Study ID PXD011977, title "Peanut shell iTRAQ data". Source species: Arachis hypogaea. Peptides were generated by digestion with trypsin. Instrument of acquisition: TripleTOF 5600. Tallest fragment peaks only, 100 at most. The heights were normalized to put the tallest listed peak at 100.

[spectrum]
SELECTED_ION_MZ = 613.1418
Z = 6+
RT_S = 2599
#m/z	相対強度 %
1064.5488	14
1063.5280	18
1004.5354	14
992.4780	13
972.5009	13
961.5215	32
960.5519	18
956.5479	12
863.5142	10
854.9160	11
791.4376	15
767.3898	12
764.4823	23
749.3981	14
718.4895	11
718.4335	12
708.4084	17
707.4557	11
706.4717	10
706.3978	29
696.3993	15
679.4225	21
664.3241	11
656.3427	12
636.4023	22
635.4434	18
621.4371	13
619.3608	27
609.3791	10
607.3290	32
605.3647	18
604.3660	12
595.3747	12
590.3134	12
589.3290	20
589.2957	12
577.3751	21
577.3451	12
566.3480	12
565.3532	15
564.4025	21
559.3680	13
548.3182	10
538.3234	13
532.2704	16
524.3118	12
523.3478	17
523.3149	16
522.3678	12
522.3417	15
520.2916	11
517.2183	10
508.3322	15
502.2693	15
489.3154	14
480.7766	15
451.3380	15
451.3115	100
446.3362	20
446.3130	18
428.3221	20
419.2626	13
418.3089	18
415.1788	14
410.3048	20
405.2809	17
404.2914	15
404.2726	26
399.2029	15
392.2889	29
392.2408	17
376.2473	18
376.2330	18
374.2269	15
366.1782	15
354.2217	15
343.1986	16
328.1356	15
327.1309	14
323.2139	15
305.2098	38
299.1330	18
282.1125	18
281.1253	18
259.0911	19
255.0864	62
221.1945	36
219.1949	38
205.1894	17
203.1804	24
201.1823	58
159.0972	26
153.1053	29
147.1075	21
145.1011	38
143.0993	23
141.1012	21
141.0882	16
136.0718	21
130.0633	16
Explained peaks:
451.3115	y1+
508.3322	y2+
565.3532	y3+
480.7766	y7++
404.2726	b1+
619.3608	b3+
992.4780	b7+
1063.5280	b8+
548.3182	y3-NH3+
749.3981	y5-NH3+
305.2098	tag ion
Leading candidate: (+304.21)-VSQN(+0.98)GSNAPGDGFAFFIAPTDTTIPPNSGGK(+304.21) [low] or (+304.21)-VSQNGSN(+0.98)APGDGFAFFIAPTDTTIPPNSGGK(+304.21) [very low]
Precursor neutral mass: 3672.807 Da